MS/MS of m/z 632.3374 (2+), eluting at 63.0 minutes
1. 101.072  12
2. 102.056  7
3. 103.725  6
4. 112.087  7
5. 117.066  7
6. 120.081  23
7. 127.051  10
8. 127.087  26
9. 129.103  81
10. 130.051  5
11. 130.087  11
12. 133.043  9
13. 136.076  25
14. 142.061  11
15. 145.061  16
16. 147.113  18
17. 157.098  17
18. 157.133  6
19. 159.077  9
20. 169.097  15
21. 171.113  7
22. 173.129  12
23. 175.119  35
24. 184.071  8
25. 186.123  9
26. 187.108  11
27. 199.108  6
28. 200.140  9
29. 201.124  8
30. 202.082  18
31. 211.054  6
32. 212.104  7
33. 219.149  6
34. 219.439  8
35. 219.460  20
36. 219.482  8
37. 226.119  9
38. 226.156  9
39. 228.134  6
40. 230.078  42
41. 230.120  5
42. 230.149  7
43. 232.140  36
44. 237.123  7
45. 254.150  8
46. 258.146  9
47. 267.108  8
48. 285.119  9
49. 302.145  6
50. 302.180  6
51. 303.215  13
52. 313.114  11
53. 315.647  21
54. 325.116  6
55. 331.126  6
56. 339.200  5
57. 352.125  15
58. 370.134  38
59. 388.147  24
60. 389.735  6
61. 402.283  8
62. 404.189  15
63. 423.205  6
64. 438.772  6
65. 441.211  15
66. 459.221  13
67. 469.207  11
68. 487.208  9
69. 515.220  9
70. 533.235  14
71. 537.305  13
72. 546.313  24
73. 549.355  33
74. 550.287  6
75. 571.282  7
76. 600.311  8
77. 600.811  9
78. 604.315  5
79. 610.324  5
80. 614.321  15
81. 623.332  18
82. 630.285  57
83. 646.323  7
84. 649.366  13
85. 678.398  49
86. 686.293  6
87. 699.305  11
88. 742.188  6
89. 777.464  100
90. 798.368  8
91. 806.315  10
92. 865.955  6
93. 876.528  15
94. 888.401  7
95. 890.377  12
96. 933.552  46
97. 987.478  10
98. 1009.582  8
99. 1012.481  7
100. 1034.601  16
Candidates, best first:
#1 (cam)-DGTGVVEFVRK - possible
#2 D(cam)GTGVVEFVRK - possible
Source protein: Serine/arginine-rich splicing factor 1 (SRSF1, Q07955)
Residues: 155-165
Species: Homo sapiens
Measured neutral mass: 1262.660 Da
Assignments (top candidate):
mz,ion
147.11,y1
303.22,y2
402.28,y3
549.36,y4
678.40,y5
777.46,y6
876.53,y7
438.77,y7++
933.55,y8
1034.60,y9
546.31,y10++
230.08,b2
331.13,b3
388.15,b4
129.10,y1-H2O
130.09,y1-NH3
537.31,y10-H2O++
313.11,b3-H2O
370.13,b4-H2O
469.21,b5-H2O
550.29,b10-H2O++
145.06,a1
202.08,a2
623.33,precursor-H2O++
258.15,int TGV
102.06,imm. E
112.09,imm. R-NH3
120.08,imm. F

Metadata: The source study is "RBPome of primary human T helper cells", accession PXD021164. Derived from Homo sapiens. The study maps RNA-binding proteins (the RBPome) of primary T helper cells by UV crosslinking followed by oligo-dT RNA interactome capture and orthogonal organic phase separation. This human RNA interactome capture subset compares UV-crosslinked with non-crosslinked CD4+ T cell blasts cultured under TH0 conditions from separate donors, plus one induced regulatory T cell sample. The sample: material: CD4+ T helper cells (TH0 culture); treatment: UV crosslinking; extract: oligo-dT RNA interactome capture eluate, RNase treated. The proteins underwent trypsin digestion. Mass spectrometer Q Exactive HF, fragmentation HCD.